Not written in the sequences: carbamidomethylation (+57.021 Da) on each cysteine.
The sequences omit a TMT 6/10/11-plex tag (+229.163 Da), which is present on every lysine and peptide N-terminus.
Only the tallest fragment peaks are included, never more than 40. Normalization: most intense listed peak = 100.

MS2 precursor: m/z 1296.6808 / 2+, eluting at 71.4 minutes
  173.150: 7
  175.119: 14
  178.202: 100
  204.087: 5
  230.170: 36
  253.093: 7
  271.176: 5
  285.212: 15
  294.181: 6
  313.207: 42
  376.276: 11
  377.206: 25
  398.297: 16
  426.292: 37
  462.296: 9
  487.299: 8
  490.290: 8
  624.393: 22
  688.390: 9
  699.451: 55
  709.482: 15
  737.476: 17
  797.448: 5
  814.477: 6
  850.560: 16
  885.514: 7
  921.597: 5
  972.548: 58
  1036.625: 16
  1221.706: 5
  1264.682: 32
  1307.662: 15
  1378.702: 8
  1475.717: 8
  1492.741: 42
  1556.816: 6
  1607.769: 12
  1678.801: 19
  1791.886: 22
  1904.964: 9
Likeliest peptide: M(ox)LPTIIADNAGYDSADLVAQLR (confidence 99%)
Mods: oxidation on M1
Molecular formula: C110[13C]4H187N28[15N]O37S
Monoisotopic mass: 2591.3468 Da
Precursor mass error: +0.1 ppm
Share of listed intensity explained: 70%
Cleavages seen: 15 of 21
Species: Mus musculus
Precursor neutral mass: 2591.347 Da
Order taken from the database: P3-T4, G11-D13, L17-V18, A19-L21
Assignments:
  173.150: 7 [?]
  175.119: 14 [y1]
  178.202: 100 [?]
  204.087: 5 [?]
  230.170: 36 [tag ion]
  253.093: 7 [?]
  271.176: 5 [y2-NH3]
  285.212: 15 [?]
  294.181: 6 [?]
  313.207: 42 [?]
  376.276: 11 [?]
  377.206: 25 [b1]
  398.297: 16 [?]
  426.292: 37 [b2-CH4SO]
  462.296: 9 [a2]
  487.299: 8 [y4]
  490.290: 8 [b2]
  624.393: 22 [b4-CH4SO]
  688.390: 9 [b4]
  699.451: 55 [y6]
  709.482: 15 [?]
  737.476: 17 [b5-CH4SO]
  797.448: 5 [y7-NH3]
  814.477: 6 [y7]
  850.560: 16 [b6-CH4SO]
  885.514: 7 [y8]
  921.597: 5 [b7-CH4SO]
  972.548: 58 [y9]
  1036.625: 16 [b8-CH4SO]
  1221.706: 5 [b10-CH4SO]
  1264.682: 32 [precursor-CH4SO^2+]
  1307.662: 15 [y12]
  1378.702: 8 [y13]
  1475.717: 8 [y14-NH3]
  1492.741: 42 [y14]
  1556.816: 6 [b13-CH4SO]
  1607.769: 12 [y15]
  1678.801: 19 [y16]
  1791.886: 22 [y17]
  1904.964: 9 [y18]

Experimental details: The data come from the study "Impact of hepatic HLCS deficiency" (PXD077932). The specimen is from Mus musculus. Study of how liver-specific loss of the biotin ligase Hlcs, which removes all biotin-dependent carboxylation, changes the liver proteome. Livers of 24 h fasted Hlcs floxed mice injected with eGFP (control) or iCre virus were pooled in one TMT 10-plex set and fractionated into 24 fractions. Conditions of this sample: run type: fraction series; material: liver; genotype: Hlcs floxed; time: 24 h fasted; tmt mix: eGFP-injected control and iCre-injected Hlcs liver knockout; fraction: 4. Proteins were cut into peptides with trypsin. Peptides were fragmented with HCD and the spectra were recorded on Orbitrap Fusion Lumos.